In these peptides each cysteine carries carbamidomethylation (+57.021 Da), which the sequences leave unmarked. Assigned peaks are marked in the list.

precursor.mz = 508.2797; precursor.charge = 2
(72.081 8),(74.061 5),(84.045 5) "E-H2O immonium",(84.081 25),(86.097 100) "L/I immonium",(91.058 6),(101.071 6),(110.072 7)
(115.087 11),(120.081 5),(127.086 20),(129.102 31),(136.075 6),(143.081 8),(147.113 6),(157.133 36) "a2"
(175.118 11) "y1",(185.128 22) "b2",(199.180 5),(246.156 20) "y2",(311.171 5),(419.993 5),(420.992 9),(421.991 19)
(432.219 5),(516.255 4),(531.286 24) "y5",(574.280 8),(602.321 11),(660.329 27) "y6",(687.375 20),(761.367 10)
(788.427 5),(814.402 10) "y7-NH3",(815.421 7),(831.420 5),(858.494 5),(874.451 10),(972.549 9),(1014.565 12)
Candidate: ALK[Carbamyl]EGIDAR
Certainty: 90%
Lower-ranked matches: none found
Molecular formula: C42H74N14O15
Calculated mass: 1014.5458 Da
Intensity explained: 46%
Bonds covered: 5 of 8
Measured neutral mass: 1014.545 Da

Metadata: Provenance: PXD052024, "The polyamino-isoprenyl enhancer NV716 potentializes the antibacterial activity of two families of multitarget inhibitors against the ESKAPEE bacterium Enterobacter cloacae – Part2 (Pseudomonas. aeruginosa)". The sample analysed here came from Pseudomonas aeruginosa BWHPSA046. Conditions of this sample: strain: PAO1; material: total cell lysate; extract: streptavidin enrichment of desthiobiotin-clicked proteins. Digestion was done with trypsin. The spectra were recorded on Q Exactive Plus. These are deconvoluted peaks, so an ion of higher charge, the precursor included, can appear at its 1+ m/z.